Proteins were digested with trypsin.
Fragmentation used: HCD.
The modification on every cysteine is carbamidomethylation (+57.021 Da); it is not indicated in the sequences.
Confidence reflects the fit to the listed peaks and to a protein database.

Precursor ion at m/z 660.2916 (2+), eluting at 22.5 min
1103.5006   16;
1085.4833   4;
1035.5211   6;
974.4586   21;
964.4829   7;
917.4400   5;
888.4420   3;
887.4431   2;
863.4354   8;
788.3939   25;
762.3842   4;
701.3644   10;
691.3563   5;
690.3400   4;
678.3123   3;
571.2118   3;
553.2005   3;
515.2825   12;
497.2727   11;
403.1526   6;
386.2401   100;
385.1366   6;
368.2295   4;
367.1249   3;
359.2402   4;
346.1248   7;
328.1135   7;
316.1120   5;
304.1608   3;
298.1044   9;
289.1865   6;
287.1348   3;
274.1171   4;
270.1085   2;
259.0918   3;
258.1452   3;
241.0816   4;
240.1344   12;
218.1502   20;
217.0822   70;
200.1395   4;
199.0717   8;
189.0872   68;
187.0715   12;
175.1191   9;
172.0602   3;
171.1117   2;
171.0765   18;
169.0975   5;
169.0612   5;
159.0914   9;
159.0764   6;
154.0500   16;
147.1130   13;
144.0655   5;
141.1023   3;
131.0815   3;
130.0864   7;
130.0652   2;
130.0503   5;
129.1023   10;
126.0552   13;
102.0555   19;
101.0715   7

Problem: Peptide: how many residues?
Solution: 12 residues long.

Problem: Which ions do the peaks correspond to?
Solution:
147.1130	y1 +K
218.1502	y2 +A
289.1865	y3 +A
386.2401	y4 +P
515.2825	y5 +E
701.3644	y6 +W
788.3939	y7 +S
917.4400	y8 +E
974.4586	y9 +G
1103.5006	y10 +E
217.0822	b2 +SE
346.1248	b3 +E
129.1023	y1-H2O
130.0864	y1-NH3
200.1395	y2-H2O
368.2295	y4-H2O
497.2727	y5-H2O
1085.4833	y10-H2O
199.0717	b2-H2O
328.1135	b3-H2O
385.1366	b4-H2O
189.0872	a2
141.1023	internal PA-CO
159.0764	internal EG-CO
169.0612	internal EG-H2O
169.0975	internal PA
187.0715	internal EG
240.1344	internal PAA
241.0816	internal EE-H2O
259.0918	internal EE
274.1171	internal SW
298.1044	internal EEG-H2O
316.1120	internal EEG
102.0555	imm. E
159.0914	imm. W

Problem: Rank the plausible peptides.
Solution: SEEGESWEPAAK
Reliability: 99%